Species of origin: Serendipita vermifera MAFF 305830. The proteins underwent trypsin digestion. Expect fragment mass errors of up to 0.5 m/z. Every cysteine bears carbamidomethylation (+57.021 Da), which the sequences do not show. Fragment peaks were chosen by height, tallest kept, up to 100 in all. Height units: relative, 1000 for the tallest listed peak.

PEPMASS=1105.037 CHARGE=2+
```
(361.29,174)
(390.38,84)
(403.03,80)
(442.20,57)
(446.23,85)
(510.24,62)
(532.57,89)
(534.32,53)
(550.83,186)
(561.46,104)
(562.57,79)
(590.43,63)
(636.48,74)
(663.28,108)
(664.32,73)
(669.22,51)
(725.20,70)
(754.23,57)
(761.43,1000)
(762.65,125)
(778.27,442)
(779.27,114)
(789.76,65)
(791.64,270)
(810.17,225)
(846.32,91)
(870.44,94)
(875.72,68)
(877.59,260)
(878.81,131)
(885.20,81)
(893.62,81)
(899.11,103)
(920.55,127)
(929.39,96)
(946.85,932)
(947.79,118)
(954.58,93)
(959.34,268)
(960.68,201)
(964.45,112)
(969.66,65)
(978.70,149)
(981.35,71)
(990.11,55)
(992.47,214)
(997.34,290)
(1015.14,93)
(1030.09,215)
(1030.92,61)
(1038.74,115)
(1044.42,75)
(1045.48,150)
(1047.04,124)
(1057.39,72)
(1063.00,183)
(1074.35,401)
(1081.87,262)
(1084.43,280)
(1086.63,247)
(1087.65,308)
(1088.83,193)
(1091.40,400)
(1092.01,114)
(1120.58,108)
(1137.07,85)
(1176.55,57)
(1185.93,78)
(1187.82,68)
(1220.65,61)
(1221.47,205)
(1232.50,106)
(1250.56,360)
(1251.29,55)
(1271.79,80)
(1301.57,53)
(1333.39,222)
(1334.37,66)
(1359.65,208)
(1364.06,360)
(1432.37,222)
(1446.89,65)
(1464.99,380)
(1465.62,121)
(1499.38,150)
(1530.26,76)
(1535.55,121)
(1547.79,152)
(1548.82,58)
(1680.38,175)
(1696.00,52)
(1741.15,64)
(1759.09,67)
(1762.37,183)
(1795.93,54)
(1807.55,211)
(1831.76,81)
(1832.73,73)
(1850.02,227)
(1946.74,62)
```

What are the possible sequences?
SDDPNDTTLFNIDSLTVVSR
How sure: 0.99

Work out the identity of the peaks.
{"761.43": "y7", "946.85": "y17 2+", "1464.99": "y13", "1250.56": "y11", "1364.06": "y12", "959.34": "b9", "1086.63": "y10-NH3", "1333.39": "b12", "361.29": "y3", "1547.79": "y14-H2O", "1535.55": "b14", "561.46": "y5", "846.32": "b8", "1831.76": "b17-NH3", "1832.73": "b17-NH3 isotope", "1334.37": "b12 isotope", "1446.89": "y13-H2O", "1220.65": "b11", "442.20": "y4-H2O"}

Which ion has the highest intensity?
m/z 761.43 is y7: the last 7 residues (SLTVVSR), charge 1+.

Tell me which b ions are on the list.
b8, b9, b11, b12 and b14.

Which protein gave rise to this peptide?
Pentacotripeptide-repeat region of PRORP domain-containing protein (M408DRAFT_6370, A0A0C3B856), residues 149 to 168.

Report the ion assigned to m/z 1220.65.
m/z 1220.65 corresponds to b11, i.e. the first 11 residues (SDDPNDTTLFN), charge 1+.